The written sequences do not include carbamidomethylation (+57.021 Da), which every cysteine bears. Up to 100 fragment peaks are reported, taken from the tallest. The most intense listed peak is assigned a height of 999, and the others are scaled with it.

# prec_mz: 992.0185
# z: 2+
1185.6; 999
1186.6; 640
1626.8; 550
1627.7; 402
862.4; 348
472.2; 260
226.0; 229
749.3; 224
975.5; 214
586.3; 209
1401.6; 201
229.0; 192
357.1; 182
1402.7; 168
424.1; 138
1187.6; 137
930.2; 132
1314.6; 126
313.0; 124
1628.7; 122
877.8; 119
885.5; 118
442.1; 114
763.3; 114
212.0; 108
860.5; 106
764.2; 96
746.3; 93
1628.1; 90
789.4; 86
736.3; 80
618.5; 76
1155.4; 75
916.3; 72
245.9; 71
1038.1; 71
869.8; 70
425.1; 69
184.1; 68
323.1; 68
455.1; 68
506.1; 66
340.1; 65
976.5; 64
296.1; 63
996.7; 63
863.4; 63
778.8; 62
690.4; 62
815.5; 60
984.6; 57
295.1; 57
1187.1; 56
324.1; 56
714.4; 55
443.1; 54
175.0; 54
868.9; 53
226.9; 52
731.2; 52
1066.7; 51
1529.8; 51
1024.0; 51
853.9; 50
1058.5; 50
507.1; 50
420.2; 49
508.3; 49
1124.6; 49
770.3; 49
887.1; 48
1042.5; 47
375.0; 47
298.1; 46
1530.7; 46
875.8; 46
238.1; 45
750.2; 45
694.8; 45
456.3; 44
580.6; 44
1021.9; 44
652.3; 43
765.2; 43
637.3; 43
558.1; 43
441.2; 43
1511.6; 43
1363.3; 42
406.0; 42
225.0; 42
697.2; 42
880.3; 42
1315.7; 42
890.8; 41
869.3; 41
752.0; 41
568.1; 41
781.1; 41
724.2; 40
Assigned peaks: y10 (1185.6), y10 isotope (1186.6), y14 (1626.8), y14 isotope (1627.7), y7 (862.4), y4 (472.2), y6 (749.3), y8 (975.5), y5 (586.3), y12 (1401.6), b2 (229.0), b3 (357.1), y12 isotope (1402.7), y11 (1314.6), y15++ (877.8), b2-NH3 (212.0), y4-NH3 (455.1), b3-NH3 (340.1), y8 isotope (976.5), y7 isotope (863.4), y1 (175.0), y6-H2O (731.2), y13 (1529.8), a7 (770.3), y3 (375.0), y13 isotope (1530.7), y6 isotope (750.2), b6-NH3 (652.3), b13 (1511.6), y11 isotope (1315.7)
Suggested sequence: NNQPQSEPILLYNPSLR
Assignment confidence: near certain
PTMs: none
Calculated mass: 1982.0221 Da
Intensity explained: 55%
From protein: DUF3134 domain-containing protein (Tery_4590, Q10W08)
Residues: 258-274
Taxon: Trichodesmium erythraeum
Observed mass: 1982.022 Da

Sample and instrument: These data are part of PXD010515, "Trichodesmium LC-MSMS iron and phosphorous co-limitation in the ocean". The sample material stems from Trichodesmium erythraeum IMS101. The sample: strain: IMS101. The peptides come from proteins digested with trypsin. The spectra were recorded on Orbitrap Fusion. MS2 resolution: low (0.5 m/z tolerance).